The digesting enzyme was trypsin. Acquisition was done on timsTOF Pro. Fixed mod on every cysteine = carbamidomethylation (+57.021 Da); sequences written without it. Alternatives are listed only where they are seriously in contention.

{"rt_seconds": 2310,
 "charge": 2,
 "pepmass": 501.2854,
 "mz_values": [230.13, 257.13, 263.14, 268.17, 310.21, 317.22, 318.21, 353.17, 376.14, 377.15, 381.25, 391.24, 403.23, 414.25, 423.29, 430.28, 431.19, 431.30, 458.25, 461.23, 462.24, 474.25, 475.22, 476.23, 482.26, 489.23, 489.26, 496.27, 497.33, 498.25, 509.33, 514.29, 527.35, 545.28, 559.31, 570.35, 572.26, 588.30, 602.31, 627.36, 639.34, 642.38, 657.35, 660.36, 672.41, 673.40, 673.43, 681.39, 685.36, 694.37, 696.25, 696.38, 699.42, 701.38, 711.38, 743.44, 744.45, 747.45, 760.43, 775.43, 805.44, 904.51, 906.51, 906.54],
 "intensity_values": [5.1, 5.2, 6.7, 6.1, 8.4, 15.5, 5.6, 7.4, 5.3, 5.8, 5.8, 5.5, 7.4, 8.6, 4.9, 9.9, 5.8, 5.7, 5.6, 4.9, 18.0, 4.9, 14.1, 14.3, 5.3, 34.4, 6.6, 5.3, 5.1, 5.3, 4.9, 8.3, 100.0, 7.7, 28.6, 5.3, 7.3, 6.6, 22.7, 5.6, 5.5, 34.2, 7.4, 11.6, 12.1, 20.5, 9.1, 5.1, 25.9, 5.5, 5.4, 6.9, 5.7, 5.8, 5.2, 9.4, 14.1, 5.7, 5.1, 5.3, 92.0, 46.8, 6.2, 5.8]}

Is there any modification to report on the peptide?
Modifications to report: none.

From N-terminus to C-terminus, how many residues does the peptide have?
9 amino acid residues.

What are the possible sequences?
PVYDPLIGK [99%]

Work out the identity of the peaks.
263.14	int. VY
317.22	y3
381.25	int. PLIG
403.23	y7++
475.22	b4
489.23	int. YDPL
527.35	y5
572.26	b5
642.38	y6
685.36	b6
805.44	y7
904.51	y8

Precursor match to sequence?
Calculated m/z 501.2869 implies an error of -3.1 ppm.